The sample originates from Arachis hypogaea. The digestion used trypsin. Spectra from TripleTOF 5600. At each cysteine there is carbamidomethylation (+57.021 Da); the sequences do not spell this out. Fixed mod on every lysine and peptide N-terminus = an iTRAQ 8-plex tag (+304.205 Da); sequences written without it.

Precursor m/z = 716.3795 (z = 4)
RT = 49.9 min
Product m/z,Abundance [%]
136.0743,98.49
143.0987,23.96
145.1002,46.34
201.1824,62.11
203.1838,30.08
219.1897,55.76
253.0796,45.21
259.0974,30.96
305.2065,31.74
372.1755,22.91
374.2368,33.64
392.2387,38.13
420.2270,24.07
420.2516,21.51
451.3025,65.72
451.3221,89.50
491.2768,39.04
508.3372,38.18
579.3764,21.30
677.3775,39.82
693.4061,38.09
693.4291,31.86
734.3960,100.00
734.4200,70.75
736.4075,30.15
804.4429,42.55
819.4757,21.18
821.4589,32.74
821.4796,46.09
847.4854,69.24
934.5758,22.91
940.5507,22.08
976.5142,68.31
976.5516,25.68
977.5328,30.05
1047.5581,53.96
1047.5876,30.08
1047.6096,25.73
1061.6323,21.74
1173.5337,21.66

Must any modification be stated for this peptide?
No, there is none to report.

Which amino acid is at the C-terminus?
Lysine (K)

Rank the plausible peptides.
SVGEGLEAYSAGAMGMLLQNQK (high)

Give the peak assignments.
Y immonium = 136.0743, b1+ = 392.2387, y1+ = 451.3221, y2+ = 579.3764, b4+ = 677.3775, y3+ = 693.4291, b5+ = 734.3960, y4-NH3+ = 804.4429, y4+ = 821.4796, b6+ = 847.4854, y5+ = 934.5758, b7+ = 976.5142, b8+ = 1047.5581

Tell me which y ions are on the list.
y1, y2, y3, y4 and y5.

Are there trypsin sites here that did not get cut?
None.

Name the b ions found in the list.
b1, b4, b5, b6, b7 and b8.